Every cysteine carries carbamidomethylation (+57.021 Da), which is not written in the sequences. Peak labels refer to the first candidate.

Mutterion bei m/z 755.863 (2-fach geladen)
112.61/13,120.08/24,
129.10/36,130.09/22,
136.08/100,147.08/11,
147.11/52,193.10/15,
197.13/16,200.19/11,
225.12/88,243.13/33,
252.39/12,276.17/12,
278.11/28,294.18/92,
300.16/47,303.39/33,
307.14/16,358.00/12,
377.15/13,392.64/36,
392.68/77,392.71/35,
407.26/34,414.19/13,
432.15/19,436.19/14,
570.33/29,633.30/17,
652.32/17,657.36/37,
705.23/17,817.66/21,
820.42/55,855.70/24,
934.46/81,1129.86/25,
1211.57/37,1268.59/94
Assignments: y1 +K at 147.11, y2 +F at 294.18, y3 +I at 407.26, y4 +Y at 570.33, y5 +S at 657.36, y6 +Y at 820.42, y7 +N at 934.46, y10 +GGY at 1211.57, y11 +G at 1268.59, b2 +[+42.0106]-SI at 243.13, b3 +G at 300.16, b5 +GG at 414.19, y1-H2O at 129.10, y1-NH3 at 130.09, y2-H2O at 276.17, b2-H2O at 225.12, YN internal at 278.11, Imm-F at 120.08, Imm-Y at 136.08
Peptide call: [+42.0106]-SIGGGYNYSYIFK, high
Elemental formula: C72H99N15O21; Explained intensity: 67%; Backbone bonds with an ion: 10 of 12; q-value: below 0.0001; Protein match: Ras-related protein Rab-14 (C4PY91); Species: Schistosoma mansoni; Observed mass: 1509.711 Da; Order not fixed by the main ion series: S1-I2

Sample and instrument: The analysed material came from Schistosoma mansoni. Conditions of this sample: material: esophageal fragment of adult worm; time: adult, 45 days after mouse infection. Proteolysis was carried out with trypsin. Instrument used: Q Exactive HF.